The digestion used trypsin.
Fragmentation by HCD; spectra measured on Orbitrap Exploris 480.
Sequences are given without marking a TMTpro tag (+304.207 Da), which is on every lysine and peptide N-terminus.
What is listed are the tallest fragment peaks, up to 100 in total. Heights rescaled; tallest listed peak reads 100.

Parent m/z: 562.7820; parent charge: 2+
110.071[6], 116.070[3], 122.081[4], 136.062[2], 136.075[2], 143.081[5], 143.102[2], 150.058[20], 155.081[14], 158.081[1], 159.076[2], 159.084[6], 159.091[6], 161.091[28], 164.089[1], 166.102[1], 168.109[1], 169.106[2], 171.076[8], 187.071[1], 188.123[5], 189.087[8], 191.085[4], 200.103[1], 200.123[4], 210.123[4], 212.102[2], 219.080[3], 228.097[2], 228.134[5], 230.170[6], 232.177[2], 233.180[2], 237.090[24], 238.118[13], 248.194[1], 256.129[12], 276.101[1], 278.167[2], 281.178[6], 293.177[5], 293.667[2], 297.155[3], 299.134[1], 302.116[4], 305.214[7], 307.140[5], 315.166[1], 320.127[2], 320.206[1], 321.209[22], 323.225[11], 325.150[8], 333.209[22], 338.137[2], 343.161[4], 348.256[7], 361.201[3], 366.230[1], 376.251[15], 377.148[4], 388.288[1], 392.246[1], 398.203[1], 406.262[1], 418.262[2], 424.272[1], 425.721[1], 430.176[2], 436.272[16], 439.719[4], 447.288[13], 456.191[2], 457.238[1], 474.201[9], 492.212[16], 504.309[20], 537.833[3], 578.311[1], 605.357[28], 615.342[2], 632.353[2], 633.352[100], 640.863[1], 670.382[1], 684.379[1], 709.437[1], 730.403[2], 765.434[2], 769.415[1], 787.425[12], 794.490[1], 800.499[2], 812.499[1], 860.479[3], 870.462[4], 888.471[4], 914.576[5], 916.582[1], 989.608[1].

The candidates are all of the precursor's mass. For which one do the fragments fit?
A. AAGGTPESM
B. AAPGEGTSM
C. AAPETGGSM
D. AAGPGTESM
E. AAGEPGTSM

Chosen: E (AAGEPGTSM).

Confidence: 0.99
Interpreted peaks:
633.352 → b4
161.091 → TS-CO internal
605.357 → a4
237.090 → y2
504.309 → b3
150.058 → y1
492.212 → y5
376.251 → b1
155.081 → PG internal
238.118 → PGT-H2O internal
447.288 → b2
787.425 → b6
256.129 → PGT internal
474.201 → y5-H2O
171.076 → TS-H2O internal
189.087 → TS internal
305.214 → tag ion
348.256 → a1
888.471 → b7
377.148 → y4-H2O
870.462 → b7-H2O
343.161 → PGTS internal
860.479 → a7
219.080 → y2-H2O
615.342 → b4-H2O
320.127 → y3-H2O
338.137 → y3
730.403 → b5
159.076 → GT internal
187.071 → GE internal
769.415 → b6-H2O